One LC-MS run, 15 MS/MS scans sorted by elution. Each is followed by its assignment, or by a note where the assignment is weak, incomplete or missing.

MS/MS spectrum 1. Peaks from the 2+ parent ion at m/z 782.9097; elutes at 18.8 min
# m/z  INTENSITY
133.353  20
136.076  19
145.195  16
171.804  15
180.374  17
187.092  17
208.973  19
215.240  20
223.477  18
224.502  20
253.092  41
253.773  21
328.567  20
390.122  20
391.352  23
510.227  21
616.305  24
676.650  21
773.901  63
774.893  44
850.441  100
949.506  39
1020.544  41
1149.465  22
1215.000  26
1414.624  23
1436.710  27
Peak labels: 850.441 [y8], 949.506 [y9 +V], 1020.544 [y10 +A], 1436.710 [y15], 616.305 [b7], 773.901 [precursor-18(2+)]
Candidates:
1. KGSGSQAVATTMATVR: 90%
Chemical formula: C63H113N21O23S | Backbone bonds with an ion: 4 of 15 | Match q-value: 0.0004 | Protein match: Pyruvate dehydrogenase E1 component (aceE, A0R0B0) | Organism: Mycolicibacterium smegmatis

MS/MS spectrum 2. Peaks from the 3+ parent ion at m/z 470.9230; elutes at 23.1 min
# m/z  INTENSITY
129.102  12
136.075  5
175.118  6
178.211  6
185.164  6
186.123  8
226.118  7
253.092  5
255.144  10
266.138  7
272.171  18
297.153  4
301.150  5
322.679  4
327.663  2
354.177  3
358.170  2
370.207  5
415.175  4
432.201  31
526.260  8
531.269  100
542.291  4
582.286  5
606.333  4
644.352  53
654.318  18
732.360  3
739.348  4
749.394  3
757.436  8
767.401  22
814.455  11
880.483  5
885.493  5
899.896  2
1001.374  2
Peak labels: 175.118 [y1 +R], 272.171 [y2 +P], 432.201 [y3 +C[Carbamidomethyl]], 531.269 [y4 +V], 266.138 [y4(2+)], 644.352 [y5 +I], 322.679 [y5(2+)], 757.436 [y6 +L], 814.455 [y7 +G], 885.493 [y8 +A], 186.123 [b2 +GK], 301.150 [b3 +D], 526.260 [b5 +PQ], 654.318 [b7 +AG], 327.663 [b7(2+)], 767.401 [b8 +L], 880.483 [b9 +I], 255.144 [y2-17], 415.175 [y3-17], 749.394 [b8-18], 226.118 [int PQ], 297.153 [int PQA], 354.177 [int PQAG], 370.207 [int QAGL]
Candidates:
1. GKDPQAGLIVC[Carbamidomethyl]PR: 99%
Chemical formula: C60H103N19O18S | Backbone bonds with an ion: 10 of 12 | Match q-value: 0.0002 | Protein match: Hydrogenase-2, large subunit (hybC, A0QUM7) | Organism: Mycolicibacterium smegmatis

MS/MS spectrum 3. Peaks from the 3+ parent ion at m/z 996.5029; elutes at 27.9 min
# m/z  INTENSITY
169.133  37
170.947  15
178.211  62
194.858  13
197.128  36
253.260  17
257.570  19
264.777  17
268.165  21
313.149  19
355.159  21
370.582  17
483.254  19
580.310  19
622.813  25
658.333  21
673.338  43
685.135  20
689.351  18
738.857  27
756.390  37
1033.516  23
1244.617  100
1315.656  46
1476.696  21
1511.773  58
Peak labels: 689.351 [y7], 1244.617 [y12], 622.813 [y12(2+)], 1315.656 [y13 +A], 658.333 [y13(2+)], 1511.773 [y15 +PV], 756.390 [y15(2+)], 197.128 [b2 +VP], 268.165 [b3 +A], 1033.516 [b11], 673.338 [b15(2+)], 1476.696 [b16 +M], 738.857 [b16(2+)], 169.133 [a2], 313.149 [int APSG], 355.159 [int PAGE], 483.254 [int PAGEK], 580.310 [int PAGEKP]
Candidates:
1. VPAGEKPPADAPSGAMPVAPTQTQSAATPSR: 90%
Chemical formula: C127H207N37O44S | Backbone bonds with an ion: 8 of 30 | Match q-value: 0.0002 | Protein match: CobQ/CobB/MinD/ParA nucleotide binding domain-containing protein (MSMEG_0067, A0QNJ7) | Organism: Mycolicibacterium smegmatis

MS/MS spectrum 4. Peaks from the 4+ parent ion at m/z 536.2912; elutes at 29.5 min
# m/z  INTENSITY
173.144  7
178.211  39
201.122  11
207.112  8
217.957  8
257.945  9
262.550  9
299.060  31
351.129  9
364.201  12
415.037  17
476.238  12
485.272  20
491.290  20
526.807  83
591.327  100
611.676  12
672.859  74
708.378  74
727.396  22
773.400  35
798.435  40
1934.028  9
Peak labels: 491.290 [y8(2+)], 526.807 [y9(2+) +A], 591.327 [y10(2+) +E], 672.859 [y11(2+) +Y], 708.378 [y12(2+) +A], 485.272 [b4], 727.396 [b6 +IE], 364.201 [b6(2+)], 798.435 [b7 +A]
Candidates:
1. KLDQIEAYEAARPAWKPR: 90%
Chemical formula: C97H152N28O27 | Backbone bonds with an ion: 6 of 17 | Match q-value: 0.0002 | Protein match: 3-isopropylmalate dehydratase small subunit (leuD, A0QUZ0) | Organism: Mycolicibacterium smegmatis

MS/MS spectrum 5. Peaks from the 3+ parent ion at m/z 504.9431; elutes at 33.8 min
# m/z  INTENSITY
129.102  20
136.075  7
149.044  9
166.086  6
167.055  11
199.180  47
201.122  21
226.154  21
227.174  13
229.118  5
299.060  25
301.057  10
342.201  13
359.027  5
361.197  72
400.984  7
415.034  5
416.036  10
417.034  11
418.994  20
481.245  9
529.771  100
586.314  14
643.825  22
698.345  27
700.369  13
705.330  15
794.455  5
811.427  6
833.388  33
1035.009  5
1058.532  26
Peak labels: 361.197 [y2 +WR], 705.330 [y5 +QTD], 833.388 [y6 +Q], 481.245 [y7(2+) +K], 1058.532 [y8 +P], 529.771 [y8(2+)], 586.314 [y9(2+) +I], 643.825 [y10(2+) +D], 700.369 [y11(2+) +L], 227.174 [b2 +IL], 342.201 [b3 +D], 199.180 [a2], 201.122 [int LD-28], 226.154 [int PK], 229.118 [int LD], 698.345 [int PKQQTD]
Candidates:
1. ILDIPKQQTDWR: 99%
Chemical formula: C68H109N19O20 | Backbone bonds with an ion: 8 of 11 | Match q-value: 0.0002 | Protein match: Alpha/beta hydrolase (MSMEG_4450, A0R0N6) | Organism: Mycolicibacterium smegmatis

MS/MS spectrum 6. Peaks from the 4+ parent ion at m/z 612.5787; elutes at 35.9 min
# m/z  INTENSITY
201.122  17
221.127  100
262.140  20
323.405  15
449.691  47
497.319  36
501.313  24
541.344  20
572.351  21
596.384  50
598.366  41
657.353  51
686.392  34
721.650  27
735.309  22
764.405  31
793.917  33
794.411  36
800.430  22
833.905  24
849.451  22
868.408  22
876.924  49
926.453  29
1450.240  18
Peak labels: 501.313 [y4], 572.351 [y5 +A], 686.392 [y6 +N], 849.451 [y7 +Y], 876.924 [y16(2+)], 926.453 [y17(2+) +V], 497.319 [b5], 596.384 [b6 +V], 764.405 [b15(2+)], 868.408 [y16-17(2+)]
Candidates:
1. RAGVLVVSSDRGLC[Carbamidomethyl]GAYNANVLR: 90%
Chemical formula: C103H175N35O32S | Backbone bonds with an ion: 8 of 22 | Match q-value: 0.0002 | Protein match: ATP synthase gamma chain (atpG, A0R201) | Organism: Mycolicibacterium smegmatis

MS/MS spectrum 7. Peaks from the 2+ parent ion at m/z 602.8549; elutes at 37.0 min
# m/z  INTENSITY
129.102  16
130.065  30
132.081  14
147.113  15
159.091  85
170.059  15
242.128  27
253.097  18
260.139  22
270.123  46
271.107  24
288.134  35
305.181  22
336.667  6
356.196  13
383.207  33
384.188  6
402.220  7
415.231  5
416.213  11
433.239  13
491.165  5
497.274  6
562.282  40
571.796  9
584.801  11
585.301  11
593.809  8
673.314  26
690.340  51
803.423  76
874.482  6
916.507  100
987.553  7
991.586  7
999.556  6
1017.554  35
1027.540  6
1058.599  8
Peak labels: 147.113 [y1 +K], 991.586 [y8], 874.482 [b7], 987.553 [b8 +L], 1058.599 [b9 +A], 129.102 [y1-18]
Candidates:
1. NVLDRYILAK: 90%
Chemical formula: C55H93N15O15 | Backbone bonds with an ion: 4 of 9 | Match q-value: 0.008 | Protein match: Isoleucine--tRNA ligase (ileS, A0QX46) | Organism: Mycolicibacterium smegmatis

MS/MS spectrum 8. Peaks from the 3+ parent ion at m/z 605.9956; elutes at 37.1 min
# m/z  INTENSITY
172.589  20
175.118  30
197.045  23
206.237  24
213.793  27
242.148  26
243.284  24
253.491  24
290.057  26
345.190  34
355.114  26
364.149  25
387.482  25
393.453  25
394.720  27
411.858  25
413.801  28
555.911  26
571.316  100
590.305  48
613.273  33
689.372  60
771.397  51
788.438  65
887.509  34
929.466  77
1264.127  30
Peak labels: 175.118 [y1 +R], 571.316 [y5], 771.397 [y7 +AE], 929.466 [y9 +SA], 590.305 [b5], 689.372 [b6 +V], 345.190 [b6(2+)], 788.438 [b7 +V], 394.720 [b7(2+)], 887.509 [b8 +V]
Candidates:
1. RGTQFVVVSAAEPDALR: 90%
Chemical formula: C79H130N24O25 | Backbone bonds with an ion: 7 of 16 | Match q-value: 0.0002 | Protein match: Anion-transporting ATPase (MSMEI_6034, I7GFH8) | Organism: Mycolicibacterium smegmatis

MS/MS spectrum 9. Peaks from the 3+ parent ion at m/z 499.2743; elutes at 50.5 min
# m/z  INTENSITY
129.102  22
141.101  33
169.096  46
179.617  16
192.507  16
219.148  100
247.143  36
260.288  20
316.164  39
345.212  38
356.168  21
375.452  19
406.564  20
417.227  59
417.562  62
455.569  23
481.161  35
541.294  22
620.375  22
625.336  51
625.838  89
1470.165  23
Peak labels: 345.212 [y3 +PTK], 620.375 [y5 +FK], 541.294 [y8(2+) +FWQ], 625.336 [y10(2+) +PA], 417.227 [y10(3+)], 247.143 [b2 +VF], 129.102 [y1-18], 219.148 [a2], 316.164 [int FPA], 417.562 [y10(3+) 13C]
Candidates:
1. VFPAFWQFKPTK: 90%
Chemical formula: C77H106N16O15 | Backbone bonds with an ion: 4 of 11 | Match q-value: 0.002 | Protein match: O-methyltransferase Omt (omt, I7GBD4) | Organism: Mycolicibacterium smegmatis

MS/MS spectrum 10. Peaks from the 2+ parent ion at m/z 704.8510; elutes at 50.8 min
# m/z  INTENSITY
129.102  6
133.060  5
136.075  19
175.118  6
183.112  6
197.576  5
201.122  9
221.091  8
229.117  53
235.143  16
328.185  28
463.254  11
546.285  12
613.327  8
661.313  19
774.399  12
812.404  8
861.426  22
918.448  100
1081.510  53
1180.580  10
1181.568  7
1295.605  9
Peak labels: 175.118 [y1 +R], 546.285 [y4 +ELE], 661.313 [y5 +D], 774.399 [y6 +L], 861.426 [y7 +S], 918.448 [y8 +G], 1081.510 [y9 +Y], 1180.580 [y10 +V], 1295.605 [y11 +D], 229.117 [b2 +ID], 328.185 [b3 +V], 201.122 [a2], 221.091 [int YG], 136.075 [imm(Y)]
Candidates:
1. IDVYGSLDELER: 99%
Chemical formula: C61H97N15O23 | Backbone bonds with an ion: 9 of 11 | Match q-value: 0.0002 | Protein match: Isoleucine--tRNA ligase (ileS, A0QX46) | Organism: Mycolicibacterium smegmatis

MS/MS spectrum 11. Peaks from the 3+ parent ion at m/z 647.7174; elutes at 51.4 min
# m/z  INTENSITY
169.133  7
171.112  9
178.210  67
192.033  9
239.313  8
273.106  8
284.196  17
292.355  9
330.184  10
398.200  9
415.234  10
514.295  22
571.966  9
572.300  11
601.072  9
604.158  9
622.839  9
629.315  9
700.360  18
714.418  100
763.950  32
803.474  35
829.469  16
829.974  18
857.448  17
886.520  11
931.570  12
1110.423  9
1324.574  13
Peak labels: 803.474 [y7], 931.570 [y8 +K], 714.418 [y14(2+)], 763.950 [y15(2+) +V], 829.469 [y16(2+) +M], 171.112 [b2 +VA], 284.196 [b3 +I], 415.234 [b4 +M], 514.295 [b5 +V], 398.200 [int PTAGA], 829.974 [y16(2+) 13C]
Candidates:
1. VAIMVPTAGAVKPVTFLAR: 90%
Chemical formula: C90H153N23O22S | Backbone bonds with an ion: 6 of 18 | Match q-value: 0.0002 | Protein match: Methyltransferase type 11 (MSMEI_0095, I7FVJ1) | Organism: Mycolicibacterium smegmatis

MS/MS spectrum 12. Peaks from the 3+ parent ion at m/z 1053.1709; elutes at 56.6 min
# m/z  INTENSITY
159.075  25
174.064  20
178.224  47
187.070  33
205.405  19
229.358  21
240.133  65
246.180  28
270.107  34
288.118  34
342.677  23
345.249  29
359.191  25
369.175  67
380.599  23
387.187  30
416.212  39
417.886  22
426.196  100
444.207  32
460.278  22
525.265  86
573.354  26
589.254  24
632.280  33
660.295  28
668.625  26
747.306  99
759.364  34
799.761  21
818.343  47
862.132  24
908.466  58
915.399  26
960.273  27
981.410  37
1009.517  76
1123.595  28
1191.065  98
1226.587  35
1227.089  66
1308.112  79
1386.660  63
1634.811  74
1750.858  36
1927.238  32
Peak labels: 246.180 [y2 +VK], 345.249 [y3 +V], 460.278 [y4 +D], 573.354 [y5 +I], 908.466 [y8 +GYD], 1009.517 [y9 +T], 1634.811 [y15], 1191.065 [y21(2+)], 1226.587 [y22(2+) +A], 1308.112 [y23(2+) +Y], 387.187 [b4], 444.207 [b5 +G], 240.133 [b3-18], 369.175 [b4-18], 426.196 [b5-18], 525.265 [b6-18], 759.364 [b8-18], 359.191 [a4], 416.212 [a5], 159.075 [int GT], 187.070 [int EG], 270.107 [int GTE-18], 288.118 [int GTE], 632.280 [int PFSYH], 747.306 [int PFSYHD], 1227.089 [y22(2+) 13C]
Candidates:
1. VGTEGVYAPFSYHDPATNELTGYDIDVVK: 90%
Chemical formula: C143H209N33O48 | Backbone bonds with an ion: 12 of 28 | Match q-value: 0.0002

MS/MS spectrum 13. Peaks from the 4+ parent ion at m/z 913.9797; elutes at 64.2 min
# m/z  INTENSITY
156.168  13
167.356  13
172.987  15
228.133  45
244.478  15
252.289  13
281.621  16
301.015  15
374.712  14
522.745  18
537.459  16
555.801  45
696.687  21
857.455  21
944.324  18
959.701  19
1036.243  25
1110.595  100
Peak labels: 857.455 [y9], 1110.595 [y12 +PGV], 555.801 [y12(2+)], 228.133 [b2 +VQ]
Candidates:
1. VQPDLTLPGHPNVFVVGDMAAVEGVPGVAQGAIQGGR: 60%

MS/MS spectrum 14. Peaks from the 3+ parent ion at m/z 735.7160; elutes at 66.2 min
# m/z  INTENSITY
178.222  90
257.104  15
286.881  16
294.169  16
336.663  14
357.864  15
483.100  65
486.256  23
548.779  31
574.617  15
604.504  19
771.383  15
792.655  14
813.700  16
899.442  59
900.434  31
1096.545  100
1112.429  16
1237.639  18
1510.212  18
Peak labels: 900.434 [y7], 1096.545 [y9 +PV], 548.779 [y9(2+)], 486.256 [b5], 771.383 [b8 +GLD], 899.442 [b9 +Q]
Candidates:
1. VSADLGLDQPLPVQYVTMMK: 90%
Chemical formula: C98H161N23O30S2 | Backbone bonds with an ion: 5 of 19 | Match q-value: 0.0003 | Protein match: Binding-protein-dependent transport systems inner membrane component (MSMEI_0625, I7G245) | Organism: Mycolicibacterium smegmatis

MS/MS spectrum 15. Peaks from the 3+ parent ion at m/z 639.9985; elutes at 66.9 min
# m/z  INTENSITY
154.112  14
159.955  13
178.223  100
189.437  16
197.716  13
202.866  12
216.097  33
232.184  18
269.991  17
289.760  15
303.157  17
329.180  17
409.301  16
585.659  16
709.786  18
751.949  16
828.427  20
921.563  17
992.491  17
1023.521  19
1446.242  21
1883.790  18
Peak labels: 828.427 [y8], 216.097 [b2 +TN], 329.180 [b3 +L]
Candidates:
1. TNLVEALWYSATLGSHR: 60%

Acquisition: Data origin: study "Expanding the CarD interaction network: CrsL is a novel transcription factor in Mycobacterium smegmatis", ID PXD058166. In terms of species, the sample is from Mycolicibacterium smegmatis. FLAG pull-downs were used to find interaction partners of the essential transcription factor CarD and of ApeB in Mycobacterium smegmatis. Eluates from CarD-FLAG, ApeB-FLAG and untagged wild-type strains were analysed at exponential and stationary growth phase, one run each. Experimental condition: material: cells; genotype: wild type (untagged); time: stationary phase (24 h); medium: Middlebrook 7H9 with 0.2% glycerol and 0.05% Tween 80; extract: anti-FLAG immunoprecipitation eluate. The proteins had been digested by trypsin. Spectra were acquired by HCD fragmentation; the instrument was Orbitrap Fusion Lumos.